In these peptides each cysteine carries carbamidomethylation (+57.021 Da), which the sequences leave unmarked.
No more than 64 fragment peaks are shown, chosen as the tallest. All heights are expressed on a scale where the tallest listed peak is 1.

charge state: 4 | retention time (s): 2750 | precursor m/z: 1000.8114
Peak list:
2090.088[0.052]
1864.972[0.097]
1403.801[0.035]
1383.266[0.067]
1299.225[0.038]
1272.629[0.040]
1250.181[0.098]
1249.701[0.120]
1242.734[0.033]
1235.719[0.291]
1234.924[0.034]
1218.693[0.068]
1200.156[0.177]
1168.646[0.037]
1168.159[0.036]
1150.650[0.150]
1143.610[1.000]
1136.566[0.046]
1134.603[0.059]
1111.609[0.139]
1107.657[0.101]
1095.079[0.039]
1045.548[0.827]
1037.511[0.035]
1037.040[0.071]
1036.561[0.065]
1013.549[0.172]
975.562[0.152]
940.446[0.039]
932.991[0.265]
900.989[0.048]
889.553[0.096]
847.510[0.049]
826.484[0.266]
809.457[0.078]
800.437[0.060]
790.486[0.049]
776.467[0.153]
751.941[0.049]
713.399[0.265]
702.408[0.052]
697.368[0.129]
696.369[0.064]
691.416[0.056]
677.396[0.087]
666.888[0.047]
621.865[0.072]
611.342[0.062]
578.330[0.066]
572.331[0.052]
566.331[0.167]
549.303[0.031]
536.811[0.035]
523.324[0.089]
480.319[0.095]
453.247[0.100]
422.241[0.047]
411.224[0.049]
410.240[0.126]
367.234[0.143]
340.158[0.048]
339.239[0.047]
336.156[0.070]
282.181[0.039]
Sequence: FLPQNILPLAQPAVVLPVPQPEIM[+15.9949]EVPKAKDTVYTK - probable, 90%
Formula: C187H303N43O51S; Calculated mass: 3999.2159 Da; Precursor error: +0.2 ppm; Explained intensity: 76%; Backbone bonds with an ion: 13 of 35; Protein match: Beta-casein (CSN2, P05814); Taxon: Homo sapiens; Measured neutral mass: 3999.216 Da; Order not shown by the fragments: F1-I6, P8-A10, P12-A13, P19-Q20, P21-V26, P27-D31, T32-V33, Y34-K36
Identified fragments:
1143.610	y20 2+
1045.548	y18 2+
1235.719	b11
826.484	b7
713.399	b6
932.991	y16 2+
1200.156	y21 2+
1013.549	y18-CH4SO 2+
566.331	int PQNIL
1150.650	y10
367.234	int PAVV
1111.609	y20-CH4SO 2+
697.368	y18 3+
410.240	int PLAQ
1107.657	b10
453.247	int LPQN
1864.972	y16
480.319	int PAVVL
809.457	b7-NH3
1037.040	y18-NH3 2+
1218.693	b11-NH3
1383.266	y25 2+
578.330	int PLAQPA
1036.561	y9-NH3
696.369	b6-NH3
611.342	y5
800.437	y21 3+
1134.603	y20-H2O 2+
2090.088	y18
411.224	y3
900.989	y16-CH4SO 2+
422.241	int PVPQ
282.181	int PLA
1095.079	y19 2+
1299.225	y23 2+
1168.159	y21-CH4SO 2+
1403.801	b13

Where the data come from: The sample is from Homo sapiens. Fragmentation: HCD.